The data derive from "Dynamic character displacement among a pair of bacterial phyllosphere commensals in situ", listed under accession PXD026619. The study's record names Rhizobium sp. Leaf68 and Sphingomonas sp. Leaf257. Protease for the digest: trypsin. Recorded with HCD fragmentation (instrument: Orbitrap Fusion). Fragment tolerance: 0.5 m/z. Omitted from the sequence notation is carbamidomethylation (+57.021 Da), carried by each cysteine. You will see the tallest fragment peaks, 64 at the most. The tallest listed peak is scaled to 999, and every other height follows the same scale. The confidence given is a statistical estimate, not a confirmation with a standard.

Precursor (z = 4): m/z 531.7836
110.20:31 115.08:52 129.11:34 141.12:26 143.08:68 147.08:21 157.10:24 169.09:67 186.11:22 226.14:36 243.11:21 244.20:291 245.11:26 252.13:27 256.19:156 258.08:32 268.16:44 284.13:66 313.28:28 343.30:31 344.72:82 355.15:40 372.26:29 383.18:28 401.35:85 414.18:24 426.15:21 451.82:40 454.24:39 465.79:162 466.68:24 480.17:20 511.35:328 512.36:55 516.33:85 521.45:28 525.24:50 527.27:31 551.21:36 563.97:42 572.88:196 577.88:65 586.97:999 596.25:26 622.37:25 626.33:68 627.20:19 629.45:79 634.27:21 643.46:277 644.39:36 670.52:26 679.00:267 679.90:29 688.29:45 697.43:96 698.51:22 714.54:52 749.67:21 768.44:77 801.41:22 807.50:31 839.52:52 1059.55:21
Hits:
1. HNDLAHLEELLAAADPAVPK (prob. 0.99)
Monoisotopic mass: 2123.1011 Da
Precursor mass error: +2.0 ppm
Matched intensity: 69%
Bonds covered: 16 of 19
Precursor neutral mass: 2123.105 Da
Annotation:
- 586.97: b10++
- 511.35: y5
- 244.20: y2
- 643.46: b11++
- 679.00: b12++
- 465.79: b8++
- 256.19: y5++
- 697.43: y7
- 401.35: b7++
- 344.72: b6++
- 768.44: y8
- 626.33: y6
- 512.36: y5 M+1
- 839.52: y9
- 714.54: b13++
- 688.29: b6
- 226.14: y2-H2O
- 551.21: b5
- 129.11: y1-H2O
- 343.30: y3
- 807.50: b15++
- 252.13: b2
- 698.51: y7 M+1
- 801.41: b7
- 1059.55: b9
- 147.08: y1
- 480.17: b4
- 627.20: y6 M+1